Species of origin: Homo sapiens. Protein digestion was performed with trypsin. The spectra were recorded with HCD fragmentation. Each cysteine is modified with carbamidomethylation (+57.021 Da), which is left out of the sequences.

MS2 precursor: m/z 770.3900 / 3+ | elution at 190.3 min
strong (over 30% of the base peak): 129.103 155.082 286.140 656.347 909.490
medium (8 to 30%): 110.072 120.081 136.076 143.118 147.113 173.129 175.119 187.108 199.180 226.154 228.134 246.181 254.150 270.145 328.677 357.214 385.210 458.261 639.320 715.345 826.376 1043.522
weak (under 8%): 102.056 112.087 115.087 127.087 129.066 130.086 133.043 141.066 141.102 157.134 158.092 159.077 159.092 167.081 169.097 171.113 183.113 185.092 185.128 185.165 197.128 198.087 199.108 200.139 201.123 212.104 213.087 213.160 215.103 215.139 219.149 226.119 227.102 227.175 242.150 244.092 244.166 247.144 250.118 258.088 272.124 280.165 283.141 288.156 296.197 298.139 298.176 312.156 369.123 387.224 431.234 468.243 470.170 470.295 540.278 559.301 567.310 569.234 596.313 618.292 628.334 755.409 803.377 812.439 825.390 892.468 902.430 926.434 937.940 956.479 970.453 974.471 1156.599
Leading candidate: SSLVNESEGAAGGAGIPGVPGAGAGAR
Match confidence: 90%
Modifications: none | Monoisotopic mass: 2308.1408 Da | Precursor error: +3.2 ppm | Explained intensity: 33% | Bonds covered: 9 of 26 | Protein: Transcription factor 7 (TCF7, P36402) | Protein positions: 53-79 | Measured neutral mass: 2308.148 Da
Peak assignments: 102.056 is E immonium, 112.087 is R-17 immonium, 158.092 is y1-17, 175.119 is y1, 226.119 is internal PGA, 242.150 is internal AGI, 254.150 is internal PGV, 270.145 is b3-18, 283.141 is internal PGAG, 288.156 is b3, 328.677 is y8(2+), 387.224 is b4, 431.234 is y5, 559.301 is y7, 567.310 is y14-17(2+), 639.320 is y8-17, 656.347 is y8, 755.409 is y9, 812.439 is y10, 892.468 is y11-17, 909.490 is y11